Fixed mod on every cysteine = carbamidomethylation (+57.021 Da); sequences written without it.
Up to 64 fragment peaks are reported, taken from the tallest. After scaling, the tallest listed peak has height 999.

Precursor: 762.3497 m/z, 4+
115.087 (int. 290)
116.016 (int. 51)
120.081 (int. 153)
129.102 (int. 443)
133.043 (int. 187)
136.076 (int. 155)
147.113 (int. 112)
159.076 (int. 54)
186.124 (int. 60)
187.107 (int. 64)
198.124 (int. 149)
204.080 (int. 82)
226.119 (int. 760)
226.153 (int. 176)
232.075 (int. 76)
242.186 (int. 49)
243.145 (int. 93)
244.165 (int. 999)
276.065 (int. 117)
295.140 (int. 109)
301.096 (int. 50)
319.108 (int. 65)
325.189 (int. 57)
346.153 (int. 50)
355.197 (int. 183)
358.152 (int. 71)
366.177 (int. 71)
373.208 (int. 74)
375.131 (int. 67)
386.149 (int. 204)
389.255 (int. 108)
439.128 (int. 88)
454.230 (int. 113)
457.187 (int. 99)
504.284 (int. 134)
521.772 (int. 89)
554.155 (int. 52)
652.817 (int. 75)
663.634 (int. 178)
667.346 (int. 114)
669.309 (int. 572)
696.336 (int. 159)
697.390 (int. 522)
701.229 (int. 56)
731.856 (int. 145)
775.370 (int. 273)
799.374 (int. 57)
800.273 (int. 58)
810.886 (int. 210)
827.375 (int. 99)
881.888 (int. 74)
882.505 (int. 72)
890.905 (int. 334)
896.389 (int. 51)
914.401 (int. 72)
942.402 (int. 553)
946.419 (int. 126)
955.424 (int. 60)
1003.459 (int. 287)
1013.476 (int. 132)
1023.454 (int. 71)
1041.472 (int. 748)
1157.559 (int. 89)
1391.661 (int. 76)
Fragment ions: 147.11 (y1); 244.17 (y2); 373.21 (y3); 187.11 (y3++); 697.39 (y6); 882.51 (y8); 521.77 (y9++); 1157.56 (y10); 652.82 (y11++); 1391.66 (y12); 696.34 (y12++); 731.86 (y13++); 775.37 (y14++); 810.89 (y15++); 890.91 (y16++); 1003.46 (y18++); 669.31 (y18+++); 242.19 (b2); 389.26 (b3); 504.28 (b4); 667.35 (b5); 827.38 (b6); 942.40 (b7); 1041.47 (b8); 129.10 (y1-H2O); 226.15 (y2-H2O); 355.20 (y3-H2O); 946.42 (y17-NH3++); 186.12 (b3-H2O++); 1023.45 (b8-H2O); 1013.48 (a8); 159.08 (internal AS); 198.12 (internal PQ-CO); 204.08 (internal CA-CO); 226.12 (internal PQ); 232.08 (internal CA); 276.07 (internal CD); 301.10 (internal CAS-H2O); 319.11 (internal CAS); 325.19 (internal VPQ); 346.15 (internal CGK); 375.13 (internal CDV); 386.15 (internal PQC); 439.13 (internal DYC); 454.23 (internal PQVE); 457.19 (internal PQCA); 554.16 (internal DYCD); 120.08 (imm F); 133.04 (imm C(cam)); 136.08 (imm Y)
Proposed peptide: KLFDYCDVPQCASASFDCGKPQVEPK
P(correct): 99%
Molecular formula: C132H200N34O43S3
Calculated mass: 3045.3671 Da
Error: +0.9 ppm
Explained intensity: 88%
Backbone bonds with an ion: 20 of 25
Protein: Plasminogen (PLG, A0ABI7ZLQ3)
Residues: 552-577
Species: Felis catus

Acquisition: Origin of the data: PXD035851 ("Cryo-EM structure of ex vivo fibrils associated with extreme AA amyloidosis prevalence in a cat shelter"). Source species: Felis catus. Sample details: strain: domestic short hair; material: kidney; health: AA amyloidosis with renal failure; setting: animal shelter. The enzyme used for digestion was trypsin. Which instrument and fragmentation? Q Exactive and HCD.